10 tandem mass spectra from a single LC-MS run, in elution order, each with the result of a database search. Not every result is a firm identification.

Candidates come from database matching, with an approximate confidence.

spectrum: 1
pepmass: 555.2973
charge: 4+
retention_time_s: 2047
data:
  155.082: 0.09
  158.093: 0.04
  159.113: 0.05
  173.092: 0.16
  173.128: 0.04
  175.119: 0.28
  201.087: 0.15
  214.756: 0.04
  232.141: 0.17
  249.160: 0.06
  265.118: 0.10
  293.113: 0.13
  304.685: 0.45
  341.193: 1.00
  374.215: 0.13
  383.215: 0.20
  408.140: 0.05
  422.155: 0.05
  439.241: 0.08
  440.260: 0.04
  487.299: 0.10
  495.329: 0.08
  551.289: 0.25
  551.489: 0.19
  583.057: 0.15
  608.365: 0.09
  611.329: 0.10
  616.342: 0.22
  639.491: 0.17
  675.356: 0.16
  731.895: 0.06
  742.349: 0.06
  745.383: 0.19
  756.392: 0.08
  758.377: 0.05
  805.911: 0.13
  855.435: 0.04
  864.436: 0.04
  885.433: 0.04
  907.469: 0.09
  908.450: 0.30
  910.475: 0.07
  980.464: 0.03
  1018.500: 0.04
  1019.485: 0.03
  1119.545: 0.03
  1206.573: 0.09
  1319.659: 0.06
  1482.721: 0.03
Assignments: 175.12 = y1+, 383.22 = y3+, 608.37 = y5+, 304.69 = y5++, 675.36 = y11++, 731.90 = y12++, 907.47 = y15++, 756.39 = b6+, 805.91 = b13++, 158.09 = y1-NH3+, 855.44 = y14-NH3++
Candidate sequences:
  KYISTYINVQERDPKAHR (prob. 90%)
Mods: none; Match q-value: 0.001; From protein: E3 SUMO-protein ligase RanBP2 (Ranbp2, Q9ERU9)

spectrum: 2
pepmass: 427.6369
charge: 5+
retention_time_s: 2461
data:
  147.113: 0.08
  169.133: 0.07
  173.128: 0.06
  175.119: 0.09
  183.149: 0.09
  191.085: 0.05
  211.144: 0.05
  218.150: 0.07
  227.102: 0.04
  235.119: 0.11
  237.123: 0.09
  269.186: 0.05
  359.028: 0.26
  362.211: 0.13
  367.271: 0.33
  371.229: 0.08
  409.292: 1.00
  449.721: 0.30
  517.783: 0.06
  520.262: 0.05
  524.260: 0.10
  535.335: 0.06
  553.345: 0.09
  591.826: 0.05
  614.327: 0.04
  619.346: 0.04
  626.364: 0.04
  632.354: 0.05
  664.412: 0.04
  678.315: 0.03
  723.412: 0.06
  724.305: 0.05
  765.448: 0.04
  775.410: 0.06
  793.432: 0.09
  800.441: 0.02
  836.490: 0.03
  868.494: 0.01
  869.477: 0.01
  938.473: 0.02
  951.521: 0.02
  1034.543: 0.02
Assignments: 147.11 = y1+, 218.15 = y2+, 775.41 = y6+, 938.47 = y7+, 520.26 = y8++, 765.45 = b7-NH3+, 836.49 = b8-NH3+
Candidate sequences:
  KKPLLSDAELTYYEHKAK (prob. 90%)
Mods: none; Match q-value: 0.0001; From protein: PCF11 cleavage and polyadenylation factor subunit (Pcf11, A0A9S4HM55)

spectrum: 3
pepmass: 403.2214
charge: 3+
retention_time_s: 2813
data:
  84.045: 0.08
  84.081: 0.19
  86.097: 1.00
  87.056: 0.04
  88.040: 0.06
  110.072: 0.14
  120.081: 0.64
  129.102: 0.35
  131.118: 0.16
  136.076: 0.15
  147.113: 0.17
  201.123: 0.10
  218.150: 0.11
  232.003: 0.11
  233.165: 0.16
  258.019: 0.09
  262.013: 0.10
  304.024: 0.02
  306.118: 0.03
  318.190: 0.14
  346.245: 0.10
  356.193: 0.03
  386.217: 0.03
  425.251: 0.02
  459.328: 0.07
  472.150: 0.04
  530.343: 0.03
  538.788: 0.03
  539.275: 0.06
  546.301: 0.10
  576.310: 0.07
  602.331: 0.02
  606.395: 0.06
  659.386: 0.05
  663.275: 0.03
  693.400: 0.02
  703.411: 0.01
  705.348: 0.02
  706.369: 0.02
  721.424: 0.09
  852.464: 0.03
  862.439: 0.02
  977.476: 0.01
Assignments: 147.11 = y1+, 218.15 = y2+, 346.25 = y3+, 459.33 = y4+, 606.40 = y5+, 721.42 = y6+, 852.46 = y7+, 356.19 = b3+, 129.10 = y1-H2O+, 201.12 = y2-NH3+, 703.41 = y6-H2O+, 539.28 = y9-NH3++, 84.05 = immonium Q-NH3, 84.08 = immonium K-NH3, 86.10 = immonium L/I, 87.06 = immonium N, 88.04 = immonium D, 120.08 = immonium F
Candidate sequences:
  LQNMDFLKAK (prob. 99%)
Mods: none; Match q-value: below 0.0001; From protein: HAUS augmin-like complex subunit 1 (Haus1, Q8BHX1)

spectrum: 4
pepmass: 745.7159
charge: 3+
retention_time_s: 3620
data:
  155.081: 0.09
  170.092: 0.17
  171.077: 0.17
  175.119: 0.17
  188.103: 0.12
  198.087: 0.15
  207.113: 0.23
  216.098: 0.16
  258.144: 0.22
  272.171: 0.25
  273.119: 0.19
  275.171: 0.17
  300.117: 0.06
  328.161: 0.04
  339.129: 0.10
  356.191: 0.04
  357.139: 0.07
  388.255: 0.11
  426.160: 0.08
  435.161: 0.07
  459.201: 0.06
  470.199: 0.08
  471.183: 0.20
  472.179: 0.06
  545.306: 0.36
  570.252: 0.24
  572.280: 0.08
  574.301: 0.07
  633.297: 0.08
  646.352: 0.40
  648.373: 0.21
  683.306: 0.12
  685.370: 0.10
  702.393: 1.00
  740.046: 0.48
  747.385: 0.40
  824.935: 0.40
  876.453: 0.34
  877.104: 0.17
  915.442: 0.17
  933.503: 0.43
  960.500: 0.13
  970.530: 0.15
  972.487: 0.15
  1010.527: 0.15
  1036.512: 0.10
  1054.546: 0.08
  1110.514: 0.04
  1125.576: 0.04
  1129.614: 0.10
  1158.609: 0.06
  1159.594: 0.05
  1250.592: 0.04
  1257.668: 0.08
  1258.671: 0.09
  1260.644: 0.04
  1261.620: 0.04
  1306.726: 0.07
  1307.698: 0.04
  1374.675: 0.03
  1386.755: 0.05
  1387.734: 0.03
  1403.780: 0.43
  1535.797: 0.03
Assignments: 275.17 = y2+, 388.26 = y3+, 648.37 = y5+, 1306.73 = y11+, 1403.78 = y12+, 702.39 = y12++, 824.94 = y14++, 1010.53 = y18++, 216.10 = b2+, 258.14 = y2-NH3+, 1386.76 = y12-NH3+, 198.09 = b2-H2O+, 300.12 = b3-NH3+, 357.14 = b4-NH3+, 470.20 = b5-H2O+, 471.18 = b5-NH3+, 570.25 = b6-NH3+, 683.31 = b7-H2O+, 915.44 = b17-H2O++, 1036.51 = b19-NH3++, 188.10 = a2+, 740.05 = prec-NH3+++, 155.08 = internal-PG, 273.12 = internal-TGN, 328.16 = internal-NVN, 459.20 = internal-NVNM
Candidate sequences:
  QSTGNVNMPGGFQRLPYLQK (prob. 90%)
Mods: none; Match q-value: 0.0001; From protein: Methylcytosine dioxygenase TET2 (Tet2, Q4JK59)

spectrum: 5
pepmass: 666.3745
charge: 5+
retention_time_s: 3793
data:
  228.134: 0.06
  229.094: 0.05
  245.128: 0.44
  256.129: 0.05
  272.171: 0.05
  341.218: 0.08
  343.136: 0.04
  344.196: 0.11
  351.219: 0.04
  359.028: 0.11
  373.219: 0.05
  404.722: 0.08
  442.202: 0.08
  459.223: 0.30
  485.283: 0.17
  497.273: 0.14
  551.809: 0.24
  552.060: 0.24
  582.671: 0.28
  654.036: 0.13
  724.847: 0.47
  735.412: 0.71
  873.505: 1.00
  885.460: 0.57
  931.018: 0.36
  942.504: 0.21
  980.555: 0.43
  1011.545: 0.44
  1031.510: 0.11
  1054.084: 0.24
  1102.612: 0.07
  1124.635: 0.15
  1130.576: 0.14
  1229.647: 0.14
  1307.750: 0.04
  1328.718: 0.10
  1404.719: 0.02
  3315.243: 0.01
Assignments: 272.17 = y2+, 373.22 = y3+, 351.22 = y6++, 873.51 = y16++, 582.67 = y16+++, 931.02 = y17++, 980.56 = y18++, 654.04 = y18+++, 1054.08 = y19++, 1102.61 = y20++, 735.41 = y20+++, 341.22 = b3+, 1011.55 = b10+, 1124.64 = b11+, 497.27 = b10-H2O++, 228.13 = internal-VQ, 245.13 = internal-PF, 256.13 = internal-PSA, 344.20 = internal-PFV, 459.22 = internal-PFVD
Candidate sequences:
  LVQKGTEPSALPFVDPNARPLAPEVSIKTPR (prob. 90%)
Mods: none; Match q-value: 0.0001; From protein: Multifunctional protein CAD (Cad, B2RQC6)

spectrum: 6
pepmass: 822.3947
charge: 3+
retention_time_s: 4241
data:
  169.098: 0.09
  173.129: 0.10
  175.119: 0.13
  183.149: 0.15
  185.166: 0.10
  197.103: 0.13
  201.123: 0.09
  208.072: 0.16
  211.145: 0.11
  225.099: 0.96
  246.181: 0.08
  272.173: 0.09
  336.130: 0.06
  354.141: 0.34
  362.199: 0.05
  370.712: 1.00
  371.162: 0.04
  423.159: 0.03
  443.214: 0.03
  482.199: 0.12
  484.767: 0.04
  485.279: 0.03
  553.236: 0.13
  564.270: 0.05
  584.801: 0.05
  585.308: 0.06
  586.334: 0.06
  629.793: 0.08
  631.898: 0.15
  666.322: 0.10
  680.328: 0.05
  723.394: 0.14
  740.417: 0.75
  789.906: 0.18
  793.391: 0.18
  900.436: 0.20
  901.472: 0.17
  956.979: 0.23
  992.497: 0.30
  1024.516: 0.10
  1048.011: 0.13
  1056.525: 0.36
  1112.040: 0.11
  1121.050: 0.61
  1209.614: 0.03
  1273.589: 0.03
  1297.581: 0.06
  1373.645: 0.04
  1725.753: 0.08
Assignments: 175.12 = y1+, 272.17 = y2+, 740.42 = y6+, 370.71 = y6++, 484.77 = y8++, 584.80 = y10++, 900.44 = y15++, 956.98 = y16++, 992.50 = y17++, 1056.53 = y18++, 1121.05 = y19++, 793.39 = y20+++, 225.10 = b2+, 354.14 = b3+, 482.20 = b4+, 553.24 = b5+, 666.32 = b6+, 1297.58 = b11+, 1725.75 = b15+, 723.39 = y6-NH3+, 362.20 = y6-NH3++, 1048.01 = y18-NH3++, 1112.04 = y19-H2O++, 336.13 = b3-H2O+, 197.10 = a2+, 443.21 = internal-ALEE, 585.31 = y10++ isotope
Candidate sequences:
  SHEQALEEMLEAELDPSQRPR (prob. 99%)
Mods: none; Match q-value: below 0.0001; From protein: Chromosome transmission fidelity protein 18 homolog (Chtf18, Q8BIW9)

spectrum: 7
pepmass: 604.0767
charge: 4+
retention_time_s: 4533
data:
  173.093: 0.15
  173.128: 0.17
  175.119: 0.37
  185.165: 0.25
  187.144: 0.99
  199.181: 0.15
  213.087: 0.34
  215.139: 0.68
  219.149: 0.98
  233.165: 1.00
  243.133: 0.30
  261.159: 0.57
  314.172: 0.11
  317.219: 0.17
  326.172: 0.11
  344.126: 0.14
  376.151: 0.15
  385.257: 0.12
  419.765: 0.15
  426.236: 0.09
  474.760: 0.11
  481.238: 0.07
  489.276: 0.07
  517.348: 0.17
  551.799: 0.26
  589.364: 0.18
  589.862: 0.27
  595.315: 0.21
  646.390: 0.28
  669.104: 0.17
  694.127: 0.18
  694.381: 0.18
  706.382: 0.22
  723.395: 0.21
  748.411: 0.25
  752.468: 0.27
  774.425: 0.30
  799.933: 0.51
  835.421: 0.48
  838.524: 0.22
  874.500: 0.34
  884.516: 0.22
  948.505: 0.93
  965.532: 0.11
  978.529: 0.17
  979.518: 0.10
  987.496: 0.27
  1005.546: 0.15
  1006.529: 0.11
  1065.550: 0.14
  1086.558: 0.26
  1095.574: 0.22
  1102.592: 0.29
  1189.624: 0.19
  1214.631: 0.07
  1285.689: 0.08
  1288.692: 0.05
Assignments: 517.35 = y4+, 646.39 = y5+, 874.50 = y7+, 1005.55 = y8+, 1102.59 = y9+, 551.80 = y9++, 1189.62 = y10+, 595.32 = y10++, 1288.69 = y11+, 219.15 = a2+
Candidate sequences:
  FVPDYYKVIVSPMDLETIRK (prob. 90%)
Mods: none; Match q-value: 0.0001; From protein: Transcription initiation factor TFIID subunit 1 (Taf1, Q80UV9)

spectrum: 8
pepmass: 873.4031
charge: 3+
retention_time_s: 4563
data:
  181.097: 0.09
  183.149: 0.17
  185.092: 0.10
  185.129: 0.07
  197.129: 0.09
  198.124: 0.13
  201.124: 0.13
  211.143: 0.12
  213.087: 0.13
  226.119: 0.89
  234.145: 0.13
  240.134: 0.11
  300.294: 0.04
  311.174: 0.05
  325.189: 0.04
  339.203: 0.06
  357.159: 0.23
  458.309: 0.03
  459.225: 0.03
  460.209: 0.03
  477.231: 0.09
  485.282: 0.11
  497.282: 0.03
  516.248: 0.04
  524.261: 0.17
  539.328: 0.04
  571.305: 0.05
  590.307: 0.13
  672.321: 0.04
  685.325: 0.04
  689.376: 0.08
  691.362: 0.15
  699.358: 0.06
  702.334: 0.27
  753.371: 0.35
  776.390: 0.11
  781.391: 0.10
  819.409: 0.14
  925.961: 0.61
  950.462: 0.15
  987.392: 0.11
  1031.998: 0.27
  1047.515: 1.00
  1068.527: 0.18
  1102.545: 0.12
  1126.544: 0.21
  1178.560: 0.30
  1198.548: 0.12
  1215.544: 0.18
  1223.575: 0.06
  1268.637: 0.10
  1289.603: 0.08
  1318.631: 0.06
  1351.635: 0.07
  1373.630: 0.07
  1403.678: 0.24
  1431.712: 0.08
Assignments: 234.15 = y2+, 477.23 = y4+, 590.31 = y5+, 691.36 = y6+, 819.41 = y7+, 950.46 = y8+, 1047.52 = y9+, 524.26 = y9++, 1178.56 = y10+, 1403.68 = y12+, 702.33 = y12++, 1215.54 = b11+, 459.23 = y4-H2O+, 460.21 = y4-NH3+, 1289.60 = y11-NH3+, 987.39 = b9-H2O+, 339.20 = internal-LPQ, 357.16 = internal-PQM
Candidate sequences:
  YTYGQSSMSPLPQMPMQTLQDSK (prob. 90%)
Mods: none; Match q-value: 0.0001; From protein: Forkhead box protein O1 (Foxo1, Q9R1E0)

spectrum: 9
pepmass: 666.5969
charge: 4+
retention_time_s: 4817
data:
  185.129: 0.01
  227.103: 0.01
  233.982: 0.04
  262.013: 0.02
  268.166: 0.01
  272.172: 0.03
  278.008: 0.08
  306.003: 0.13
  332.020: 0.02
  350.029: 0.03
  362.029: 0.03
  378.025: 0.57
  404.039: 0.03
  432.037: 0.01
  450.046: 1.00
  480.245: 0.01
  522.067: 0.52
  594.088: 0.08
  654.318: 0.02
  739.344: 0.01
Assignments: 272.17 = y2+
Candidate sequences:
  VLAAGGLGQGSSSGQSSVLSGISLYDPR (prob. 60%)

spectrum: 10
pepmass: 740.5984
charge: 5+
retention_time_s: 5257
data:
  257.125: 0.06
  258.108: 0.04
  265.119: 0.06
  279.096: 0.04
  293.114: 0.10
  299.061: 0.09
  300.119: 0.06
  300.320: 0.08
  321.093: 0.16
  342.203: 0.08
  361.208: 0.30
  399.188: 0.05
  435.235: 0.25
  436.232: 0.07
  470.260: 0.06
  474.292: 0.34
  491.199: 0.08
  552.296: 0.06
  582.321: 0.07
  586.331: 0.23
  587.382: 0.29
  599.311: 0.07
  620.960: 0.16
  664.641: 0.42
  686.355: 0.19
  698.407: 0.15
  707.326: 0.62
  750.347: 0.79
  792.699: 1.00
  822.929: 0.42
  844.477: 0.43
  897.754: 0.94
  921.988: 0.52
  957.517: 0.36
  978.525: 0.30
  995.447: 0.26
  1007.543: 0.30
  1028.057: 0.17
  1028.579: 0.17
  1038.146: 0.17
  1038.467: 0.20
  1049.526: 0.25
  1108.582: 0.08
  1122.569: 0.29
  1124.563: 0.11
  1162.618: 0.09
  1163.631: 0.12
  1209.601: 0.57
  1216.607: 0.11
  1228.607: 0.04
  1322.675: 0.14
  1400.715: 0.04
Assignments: 435.24 = y3+, 1216.61 = y10+, 1400.72 = y12+, 822.93 = y14++, 957.52 = y17++, 599.31 = b10++, 686.36 = b12++, 921.99 = b17++, 978.53 = b18++, 1028.06 = b19++
Candidate sequences:
  DRLRETQAINSSLSTLGLVIMALSNKESHVPYR (prob. 90%)
Mods: none; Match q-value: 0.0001

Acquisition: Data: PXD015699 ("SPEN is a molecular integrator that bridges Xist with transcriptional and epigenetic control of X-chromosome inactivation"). Species of origin: Mus musculus. Sample details: material: nuclear extract; extract: GFP-trap immunoprecipitate. Protein digestion was performed with trypsin. For these measurements the instrument was Q Exactive HF-X and fragmentation was done by HCD.